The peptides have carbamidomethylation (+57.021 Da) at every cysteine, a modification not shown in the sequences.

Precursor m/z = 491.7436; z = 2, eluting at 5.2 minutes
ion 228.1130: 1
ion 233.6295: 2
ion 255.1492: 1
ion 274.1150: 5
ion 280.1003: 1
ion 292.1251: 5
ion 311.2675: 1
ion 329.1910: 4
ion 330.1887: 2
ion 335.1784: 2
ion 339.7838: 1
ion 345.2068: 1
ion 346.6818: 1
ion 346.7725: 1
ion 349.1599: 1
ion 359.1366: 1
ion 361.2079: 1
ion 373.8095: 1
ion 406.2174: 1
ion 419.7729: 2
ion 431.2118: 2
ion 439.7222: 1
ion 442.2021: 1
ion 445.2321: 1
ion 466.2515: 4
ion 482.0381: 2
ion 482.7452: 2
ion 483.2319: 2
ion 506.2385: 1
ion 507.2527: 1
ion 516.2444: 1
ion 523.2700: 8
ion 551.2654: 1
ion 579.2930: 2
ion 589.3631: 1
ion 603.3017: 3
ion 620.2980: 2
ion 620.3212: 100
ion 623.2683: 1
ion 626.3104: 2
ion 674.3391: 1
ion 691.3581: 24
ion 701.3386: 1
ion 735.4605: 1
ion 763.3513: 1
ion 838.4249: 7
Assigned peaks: 329.1910 -> y3, 466.2515 -> y4, 523.2700 -> y5, 620.3212 -> y6, 691.3581 -> y7, 838.4249 -> y8, 292.1251 -> b3, 506.2385 -> y5-17, 274.1150 -> b3-18, 442.2021 -> b5-18, 483.2319 -> p-17^2, 349.1599 -> PGHG internal
Leading candidate: GSFAPGHGPR (confidence 0.99)
Mods: none
Elemental formula: C43H63N15O12
Monoisotopic mass: 981.4781 Da
Precursor error: -5.5 ppm
Protein match: Transmembrane protein 160 (TMEM160, Q24JY6)
Residues: 35-44
Order not fixed by the main ion series: G1-S2, G8-R10

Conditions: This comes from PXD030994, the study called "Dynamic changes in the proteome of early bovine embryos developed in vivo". The biological material was derived from Bos taurus. Experimental condition: strain: Holstein (donor dams); material: pooled embryos; setting: developed in vivo; time: blastocyst. The enzyme used for digestion was trypsin. Spectra from timsTOF Pro.